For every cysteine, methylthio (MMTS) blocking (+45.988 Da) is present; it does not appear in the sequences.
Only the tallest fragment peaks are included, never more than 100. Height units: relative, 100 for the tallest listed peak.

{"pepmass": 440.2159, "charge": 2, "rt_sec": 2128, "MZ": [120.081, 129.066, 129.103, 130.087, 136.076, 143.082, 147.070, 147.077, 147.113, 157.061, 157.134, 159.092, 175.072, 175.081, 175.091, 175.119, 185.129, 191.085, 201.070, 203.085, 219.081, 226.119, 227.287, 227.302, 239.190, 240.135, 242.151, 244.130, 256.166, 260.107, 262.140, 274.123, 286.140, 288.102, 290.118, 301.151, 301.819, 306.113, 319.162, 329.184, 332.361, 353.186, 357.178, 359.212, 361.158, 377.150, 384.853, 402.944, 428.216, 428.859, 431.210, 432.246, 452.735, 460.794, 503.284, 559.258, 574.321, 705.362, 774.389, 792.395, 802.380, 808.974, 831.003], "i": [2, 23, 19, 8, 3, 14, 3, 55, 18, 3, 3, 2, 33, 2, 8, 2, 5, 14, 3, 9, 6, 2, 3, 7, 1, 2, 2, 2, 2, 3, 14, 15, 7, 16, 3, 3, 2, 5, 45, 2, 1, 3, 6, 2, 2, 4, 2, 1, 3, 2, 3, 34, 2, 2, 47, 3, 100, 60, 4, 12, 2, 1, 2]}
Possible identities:
- SSMAALGDK (99%)
Modifications: none | Chemical formula: C35H62N10O14S | Calculated monoisotopic mass: 878.4168 Da | Explained intensity: 88% | Cleavage: one end was not made by the enzyme | Order not fixed by the main ion series: none
Explained peaks:
ion	m/z
y1-H2O+	129.103
y1-NH3+	130.087
AA internal	143.082
a2+	147.077
y1+	147.113
b2-H2O+	157.061
AL-CO internal	157.134
b2+	175.072
MA-CO internal	175.091
AL internal	185.129
SM-CO internal	191.085
SM-H2O internal	201.070
MA internal	203.085
SM internal	219.081
ALG internal	242.151
y2-H2O+	244.130
AAL internal	256.166
y2+	262.140
MAA internal	274.123
LGD internal	286.140
b3-H2O+	288.102
SMA internal	290.118
y3-H2O+	301.151
b3+	306.113
y3+	319.162
y7++	353.186
ALGD internal	357.178
SMAA internal	361.158
b4+	377.150
parent-H2O++	431.210
y4+	432.246
y5+	503.284
y6+	574.321
y7+	705.362
y8-H2O+	774.389
y8+	792.395

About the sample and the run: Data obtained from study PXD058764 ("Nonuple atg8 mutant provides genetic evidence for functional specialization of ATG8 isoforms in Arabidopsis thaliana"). Taxon: Arabidopsis thaliana. Sample conditions: strain: Col-0; material: seedlings, 7-day-old; extract: streptavidin pull-down of biotinylated proteins, on-bead trypsin digest. The peptides come from proteins digested with trypsin. Mass spectrometer Orbitrap Exploris 480, fragmentation HCD.